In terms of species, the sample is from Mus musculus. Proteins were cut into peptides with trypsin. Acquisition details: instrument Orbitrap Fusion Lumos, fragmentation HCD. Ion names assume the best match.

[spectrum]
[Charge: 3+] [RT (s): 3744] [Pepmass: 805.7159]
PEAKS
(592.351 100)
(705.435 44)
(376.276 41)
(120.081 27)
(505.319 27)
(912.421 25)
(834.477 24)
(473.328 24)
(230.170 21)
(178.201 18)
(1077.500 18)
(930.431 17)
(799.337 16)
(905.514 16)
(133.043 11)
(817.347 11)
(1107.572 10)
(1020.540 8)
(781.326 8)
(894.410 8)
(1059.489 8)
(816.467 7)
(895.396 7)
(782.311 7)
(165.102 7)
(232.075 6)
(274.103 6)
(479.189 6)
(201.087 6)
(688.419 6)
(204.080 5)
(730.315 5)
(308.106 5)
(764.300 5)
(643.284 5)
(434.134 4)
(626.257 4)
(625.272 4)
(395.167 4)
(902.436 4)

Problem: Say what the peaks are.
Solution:
120.081 immonium F
133.043 immonium C(cam)
201.087 int AE
204.080 int C(cam)A-CO
230.170 whole tag
232.075 int C(cam)A
274.103 int ASD
308.106 int FC(cam)
376.276 y1
395.167 b3
434.134 int C(cam)ASD
479.189 b4-NH3
505.319 y2
592.351 y3
625.272 b5-H2O
626.257 b5-NH3
643.284 b5
705.435 y4
730.315 b6
799.337 b7-H2O
816.467 y5-H2O
817.347 b7
834.477 y5
902.436 a8
905.514 y6
912.421 b8-H2O
930.431 b8
1020.540 y7
1059.489 b9-H2O
1077.500 b9
1107.572 y8

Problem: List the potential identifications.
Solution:
1. QEHTFSSLFC(cam)ASDAEISEK(tmt) (confident)

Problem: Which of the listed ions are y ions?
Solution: y1, y2, y3, y4, y5, y6, y7 and y8.

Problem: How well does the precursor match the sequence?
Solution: Error -0.2 ppm vs. calculated m/z 805.7160.

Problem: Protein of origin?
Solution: Murinoglobulin-1 (Mug1, P28665), residues 914 to 932.